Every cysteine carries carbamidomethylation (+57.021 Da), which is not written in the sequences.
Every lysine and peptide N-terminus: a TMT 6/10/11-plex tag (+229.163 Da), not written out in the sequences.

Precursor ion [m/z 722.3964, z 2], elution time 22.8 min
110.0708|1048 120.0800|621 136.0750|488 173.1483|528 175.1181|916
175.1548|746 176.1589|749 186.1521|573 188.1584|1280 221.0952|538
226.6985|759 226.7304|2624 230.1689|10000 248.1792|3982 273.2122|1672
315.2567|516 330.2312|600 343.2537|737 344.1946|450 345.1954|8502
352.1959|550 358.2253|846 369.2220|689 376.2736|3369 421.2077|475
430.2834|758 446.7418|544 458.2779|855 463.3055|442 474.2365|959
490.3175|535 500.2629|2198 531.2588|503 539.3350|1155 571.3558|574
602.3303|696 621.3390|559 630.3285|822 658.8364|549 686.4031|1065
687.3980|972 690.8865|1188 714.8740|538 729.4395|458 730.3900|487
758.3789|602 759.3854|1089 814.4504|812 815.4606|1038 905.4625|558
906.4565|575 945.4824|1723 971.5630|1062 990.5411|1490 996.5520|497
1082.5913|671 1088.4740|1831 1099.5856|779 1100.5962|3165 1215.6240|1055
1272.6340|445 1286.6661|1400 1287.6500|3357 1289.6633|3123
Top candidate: N(+0.98)EGVGAFYK [99%]
Modified residues: deamidation on N1
Mass error: -2.0 ppm
Share of listed intensity explained: 37%
Bond coverage: 7 of 8
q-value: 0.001
Observed mass: 1442.778 Da
Order not fixed by the main ion series: G5-A6
Ions assigned: 376.2736 [y1 +K], 539.3350 [y2 +Y], 686.4031 [y3 +F], 1099.5856 [y8], 345.1954 [b1 +N(+0.98)], 474.2365 [b2 +E], 531.2588 [b3 +G], 630.3285 [b4 +V], 758.3789 [b6 +GA], 602.3303 [a4], 730.3900 [a6], 120.0800 [immonium F], 136.0750 [immonium Y], 230.1689 [cleaved tag], 687.3980 [y3 isotope]

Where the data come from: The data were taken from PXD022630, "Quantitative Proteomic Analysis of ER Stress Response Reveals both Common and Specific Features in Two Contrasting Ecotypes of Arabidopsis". The sample derives from Arabidopsis thaliana. Proteins were subjected to digestion with trypsin. For these measurements the instrument was Q Exactive and fragmentation was done by HCD.